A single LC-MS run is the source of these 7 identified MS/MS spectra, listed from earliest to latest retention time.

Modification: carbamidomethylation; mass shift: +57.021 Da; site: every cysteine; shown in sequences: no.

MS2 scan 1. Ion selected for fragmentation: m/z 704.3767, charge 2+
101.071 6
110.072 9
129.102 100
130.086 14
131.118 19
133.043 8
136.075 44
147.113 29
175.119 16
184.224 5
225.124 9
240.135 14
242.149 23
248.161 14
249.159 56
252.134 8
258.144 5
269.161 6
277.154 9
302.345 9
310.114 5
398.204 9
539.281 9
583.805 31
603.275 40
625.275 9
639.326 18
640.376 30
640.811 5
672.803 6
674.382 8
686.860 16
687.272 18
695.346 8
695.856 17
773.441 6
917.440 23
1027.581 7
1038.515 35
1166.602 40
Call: IQKGDDVIQYTK
Reliability: fairly high
Ion assignments: y1+ (147.113), y2+ (248.161), y4+ (539.281), y9+ (1038.515), y10+ (1166.602), y10++ (583.805), b2+ (242.149), y1-H2O+ (129.102), y1-NH3+ (130.086), y11-NH3++ (639.326), b2-NH3+ (225.124), p-NH3++ (695.856), Imm-Q (101.071), Imm-Y (136.075)

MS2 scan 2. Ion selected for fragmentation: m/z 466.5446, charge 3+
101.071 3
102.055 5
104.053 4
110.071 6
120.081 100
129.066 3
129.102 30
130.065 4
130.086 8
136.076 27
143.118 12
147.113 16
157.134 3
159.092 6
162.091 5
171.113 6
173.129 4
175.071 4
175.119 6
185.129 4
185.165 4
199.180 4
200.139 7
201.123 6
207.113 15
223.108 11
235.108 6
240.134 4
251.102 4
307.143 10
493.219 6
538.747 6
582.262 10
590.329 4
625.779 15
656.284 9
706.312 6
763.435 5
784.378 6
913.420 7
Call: FSSYEKYWCK
Reliability: high
Ion assignments: y1+ (147.113), y2+ (307.143), y3+ (493.219), y4+ (656.284), y5+ (784.378), y6+ (913.420), y7++ (538.747), y8++ (582.262), y9++ (625.779), b2+ (235.108), y1-H2O+ (129.102), y1-NH3+ (130.086), a2+ (207.113), SS internal (175.071), SY-CO internal (223.108), SY internal (251.102), Imm-E (102.055), Imm-F (120.081), Imm-Y (136.076), Imm-W (159.092)

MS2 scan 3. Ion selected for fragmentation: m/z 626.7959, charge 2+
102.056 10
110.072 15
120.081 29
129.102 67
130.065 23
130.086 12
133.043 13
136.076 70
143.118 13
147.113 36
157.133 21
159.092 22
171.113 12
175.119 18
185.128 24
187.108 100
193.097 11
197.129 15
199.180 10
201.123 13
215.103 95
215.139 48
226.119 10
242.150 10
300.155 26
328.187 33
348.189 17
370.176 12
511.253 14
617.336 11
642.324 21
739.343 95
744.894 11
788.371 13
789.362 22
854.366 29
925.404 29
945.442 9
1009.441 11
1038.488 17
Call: DVLADPMYNSK
Reliability: high
Ion assignments: y1+ (147.113), y3+ (348.189), y4+ (511.253), y6+ (739.343), y6++ (370.176), y7+ (854.366), y8+ (925.404), y9+ (1038.488), b2+ (215.103), b3+ (328.187), y1-H2O+ (129.102), y1-NH3+ (130.086), a2+ (187.108), LA-CO internal (157.133), LA internal (185.128), LAD internal (300.155), Imm-Y (136.076)

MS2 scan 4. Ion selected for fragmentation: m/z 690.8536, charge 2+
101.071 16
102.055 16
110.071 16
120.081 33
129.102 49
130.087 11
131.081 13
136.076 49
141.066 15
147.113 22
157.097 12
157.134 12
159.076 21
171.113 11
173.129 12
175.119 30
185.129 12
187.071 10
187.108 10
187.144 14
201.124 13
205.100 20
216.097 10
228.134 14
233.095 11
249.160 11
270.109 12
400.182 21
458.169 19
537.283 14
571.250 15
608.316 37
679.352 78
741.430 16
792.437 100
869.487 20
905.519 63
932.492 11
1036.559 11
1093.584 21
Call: GTEGMILAAQYAR
Reliability: high
Ion assignments: y1+ (175.119), y4+ (537.283), y5+ (608.316), y6+ (679.352), y7+ (792.437), y8+ (905.519), y9+ (1036.559), y10+ (1093.584), b2+ (159.076), b2-H2O+ (141.066), b3-H2O+ (270.109), b5-H2O+ (458.169), b6-H2O+ (571.250), a2+ (131.081), LA-CO internal (157.134), LA internal (185.129), EG internal (187.071), Imm-Q (101.071), Imm-E (102.055), Imm-Y (136.076)

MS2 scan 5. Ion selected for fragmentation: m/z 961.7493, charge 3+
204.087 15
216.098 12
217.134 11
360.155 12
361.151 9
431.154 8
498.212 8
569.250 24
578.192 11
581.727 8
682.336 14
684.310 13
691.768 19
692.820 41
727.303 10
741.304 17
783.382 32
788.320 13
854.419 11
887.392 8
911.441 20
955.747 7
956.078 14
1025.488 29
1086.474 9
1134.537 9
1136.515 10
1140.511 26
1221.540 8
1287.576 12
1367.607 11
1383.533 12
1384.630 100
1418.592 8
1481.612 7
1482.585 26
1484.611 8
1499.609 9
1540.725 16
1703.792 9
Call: QSYSM[+15.9949]VDDTHYGVPFDNGATIACYR
Reliability: high
Ion assignments: y3+ (498.212), y4+ (569.250), y5+ (682.336), y6+ (783.382), y7+ (854.419), y8+ (911.441), y9+ (1025.488), y10+ (1140.511), y11+ (1287.576), y12+ (1384.630), y12++ (692.820), y14+ (1540.725), y15+ (1703.792), y19++ (1086.474), b2+ (216.098), b13+ (1499.609), y12-NH3+ (1367.607), y12-NH3++ (684.310), b3-H2O+ (361.151), b10-H2O++ (581.727), b12-H2O++ (691.768), b13-H2O+ (1481.612), b13-NH3+ (1482.585), b13-H2O++ (741.304), p-H2O+++ (955.747), p-NH3+++ (956.078), PFD internal (360.155)

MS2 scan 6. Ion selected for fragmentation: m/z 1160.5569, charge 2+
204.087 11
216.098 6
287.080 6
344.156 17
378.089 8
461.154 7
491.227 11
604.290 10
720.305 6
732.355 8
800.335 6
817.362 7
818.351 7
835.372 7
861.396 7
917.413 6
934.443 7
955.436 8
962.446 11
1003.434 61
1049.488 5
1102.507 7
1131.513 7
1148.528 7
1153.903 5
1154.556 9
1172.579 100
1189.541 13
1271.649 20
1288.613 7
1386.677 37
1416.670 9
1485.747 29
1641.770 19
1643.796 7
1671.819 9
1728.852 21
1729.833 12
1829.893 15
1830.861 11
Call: TNQFTGWVDVPLTEQGEAEAK
Reliability: high
Ion assignments: y6+ (604.290), y7+ (732.355), y8+ (861.396), y9+ (962.446), y11+ (1172.579), y12+ (1271.649), y13+ (1386.677), y14+ (1485.747), y15+ (1671.819), y16+ (1728.852), y17+ (1829.893), b2+ (216.098), b3+ (344.156), b4+ (491.227), b7+ (835.372), b8+ (934.443), b10+ (1148.528), y11-H2O+ (1154.556), b7-H2O+ (817.362), b7-NH3+ (818.351), b8-NH3+ (917.413), b10-NH3+ (1131.513)

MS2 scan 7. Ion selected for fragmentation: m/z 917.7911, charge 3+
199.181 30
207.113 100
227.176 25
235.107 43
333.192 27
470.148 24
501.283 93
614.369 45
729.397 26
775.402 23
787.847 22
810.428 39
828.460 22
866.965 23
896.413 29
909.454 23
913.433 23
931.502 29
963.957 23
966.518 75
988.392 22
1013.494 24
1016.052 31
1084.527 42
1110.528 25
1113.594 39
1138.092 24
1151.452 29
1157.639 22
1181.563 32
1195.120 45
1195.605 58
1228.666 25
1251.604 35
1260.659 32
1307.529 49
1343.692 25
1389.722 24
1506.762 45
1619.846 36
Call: AYQNDEVAQIIYDASNKVDLPAWK
Reliability: high
Ion assignments: y2+ (333.192), y4+ (501.283), y5+ (614.369), y6+ (729.397), y7+ (828.460), y10+ (1157.639), y11+ (1228.666), y12+ (1343.692), y13+ (1506.762), y14+ (1619.846), y14++ (810.428), y15++ (866.965), y17++ (966.518), y18++ (1016.052), y20++ (1138.092), y21++ (1195.120), b2+ (235.107), a2+ (207.113), II-CO internal (199.181), II internal (227.176)

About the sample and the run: The proteins were cleaved with trypsin.